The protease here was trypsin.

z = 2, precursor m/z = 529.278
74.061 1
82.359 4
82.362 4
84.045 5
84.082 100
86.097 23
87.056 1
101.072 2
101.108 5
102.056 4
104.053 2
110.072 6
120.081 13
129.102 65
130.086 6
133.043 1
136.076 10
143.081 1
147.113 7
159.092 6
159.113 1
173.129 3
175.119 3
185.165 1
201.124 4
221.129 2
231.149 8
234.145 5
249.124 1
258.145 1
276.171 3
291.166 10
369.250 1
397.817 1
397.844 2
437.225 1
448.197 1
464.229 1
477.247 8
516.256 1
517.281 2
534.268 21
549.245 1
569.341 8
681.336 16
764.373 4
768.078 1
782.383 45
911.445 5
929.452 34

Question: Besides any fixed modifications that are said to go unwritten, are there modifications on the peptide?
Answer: No, nothing to report.

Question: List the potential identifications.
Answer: KFTFGWGSK (99%)

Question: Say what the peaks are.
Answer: immonium T at 74.061, immonium K-17 at 84.082, a1 at 101.108, immonium F at 120.081, y1-18 at 129.102, y1-17 at 130.086, y1 at 147.113, immonium W at 159.092, internal FT-28 at 221.129, y2 at 234.145, internal FT at 249.124, b2 at 276.171, y3 at 291.166, internal FGWG at 448.197, y4 at 477.247, y5-18 at 516.256, y5 at 534.268, y6 at 681.336, y7-18 at 764.373, y7 at 782.383, b8 at 911.445, y8 at 929.452

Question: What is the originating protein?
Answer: Neuroblast differentiation-associated protein AHNAK (A0A913KUR9), residues 440 to 448.

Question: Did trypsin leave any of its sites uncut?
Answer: 1, on the C-terminal side of K1.

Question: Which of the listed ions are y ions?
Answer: y1, y2, y3, y4, y5, y6, y7 and y8.